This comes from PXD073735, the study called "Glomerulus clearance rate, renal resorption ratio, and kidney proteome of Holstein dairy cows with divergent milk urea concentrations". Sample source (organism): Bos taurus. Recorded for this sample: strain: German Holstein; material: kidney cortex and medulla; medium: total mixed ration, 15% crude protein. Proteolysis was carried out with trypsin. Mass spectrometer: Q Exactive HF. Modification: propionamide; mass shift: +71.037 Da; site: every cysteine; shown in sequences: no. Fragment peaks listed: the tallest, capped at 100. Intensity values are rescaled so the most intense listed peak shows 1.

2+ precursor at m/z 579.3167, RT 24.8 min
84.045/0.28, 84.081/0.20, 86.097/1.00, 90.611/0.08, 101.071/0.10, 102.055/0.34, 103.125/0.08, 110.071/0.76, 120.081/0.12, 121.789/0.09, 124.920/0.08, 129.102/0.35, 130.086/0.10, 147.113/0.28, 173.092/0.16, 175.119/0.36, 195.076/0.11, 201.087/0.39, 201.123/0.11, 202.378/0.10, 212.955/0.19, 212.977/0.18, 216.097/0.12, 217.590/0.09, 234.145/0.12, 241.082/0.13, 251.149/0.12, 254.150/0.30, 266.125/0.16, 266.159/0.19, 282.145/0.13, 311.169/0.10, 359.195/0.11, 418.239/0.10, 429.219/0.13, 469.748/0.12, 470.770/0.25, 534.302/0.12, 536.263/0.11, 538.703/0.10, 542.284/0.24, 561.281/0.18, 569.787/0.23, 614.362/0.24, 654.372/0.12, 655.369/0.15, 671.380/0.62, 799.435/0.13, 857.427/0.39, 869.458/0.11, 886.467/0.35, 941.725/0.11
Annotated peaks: {"y1": 175.119, "y4": 418.239, "y6": 614.362, "y7": 671.380, "y8": 799.435, "y9": 886.467, "b4": 359.195, "y9-NH3": 869.458, "b3-H2O": 254.150, "imm Q-NH3": 84.045, "imm L/I": 86.097, "imm Q": 101.071}
Proposed peptide: ASISQGPVTAAR 0.99
PTMs: none
Molecular formula: C48H84N16O17
Monoisotopic mass: 1156.6200 Da
Error: -1.0 ppm
Explained intensity: 34%
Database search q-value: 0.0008
Source protein: Dedicator of cytokinesis 6 (DOCK6, A0AAA9TL16)
Residues: 1295-1306
Neutral mass: 1156.619 Da
Stretches of unproven order: A1-I3, P7-V8, T9-A11